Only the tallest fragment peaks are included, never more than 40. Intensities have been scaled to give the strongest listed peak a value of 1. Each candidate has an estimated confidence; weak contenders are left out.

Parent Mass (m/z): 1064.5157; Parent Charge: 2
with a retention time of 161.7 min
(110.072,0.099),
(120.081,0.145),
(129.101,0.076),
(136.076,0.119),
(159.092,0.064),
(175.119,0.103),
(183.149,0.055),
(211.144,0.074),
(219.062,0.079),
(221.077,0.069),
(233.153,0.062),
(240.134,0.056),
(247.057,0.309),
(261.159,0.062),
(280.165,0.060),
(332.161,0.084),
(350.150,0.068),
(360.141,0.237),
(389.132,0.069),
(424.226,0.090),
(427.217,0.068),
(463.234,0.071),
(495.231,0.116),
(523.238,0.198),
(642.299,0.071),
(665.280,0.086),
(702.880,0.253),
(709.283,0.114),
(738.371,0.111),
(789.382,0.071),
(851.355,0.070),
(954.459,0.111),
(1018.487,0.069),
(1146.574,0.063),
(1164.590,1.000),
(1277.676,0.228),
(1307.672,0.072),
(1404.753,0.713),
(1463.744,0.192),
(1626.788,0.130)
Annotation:
y6: 738.371
y8: 954.459
y10: 1164.590
y11: 1277.676
y12: 1463.744
y13: 1626.788
b3: 240.134
b4: 389.132
b6: 665.280
b7: 851.355
y1-H2O: 129.101
y10-H2O: 1146.574
int(LP-CO): 183.149
int(LP): 211.144
int(PC[Methylthio]-CO): 219.062
int(PC[Methylthio]): 247.057
int(YW): 350.150
int(PC[Methylthio]I): 360.141
int(PLTD): 427.217
int(IYW): 463.234
int(PC[Methylthio]IYW): 709.283
imm. F: 120.081
imm. Y: 136.076
imm. W: 159.092
Suggested sequence: AAPC[Methylthio]IYWLPLTDSQFTQK
Match probability: 90%
Chemical formula: C98H146N22O27S2 | Error: -0.0 ppm | Bonds covered: 8 of 17 | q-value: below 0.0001 | Protein: Apoptotic chromatin condensation inducer 1 (ACIN1, A0A8V0XM45) | Residues: 883-900 | Taxon: Gallus gallus | Observed mass: 2127.017 Da

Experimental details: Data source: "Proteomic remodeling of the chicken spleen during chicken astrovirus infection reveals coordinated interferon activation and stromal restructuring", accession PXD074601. The biological material was derived from Gallus gallus. Digested with trypsin. Data acquired on Q Exactive.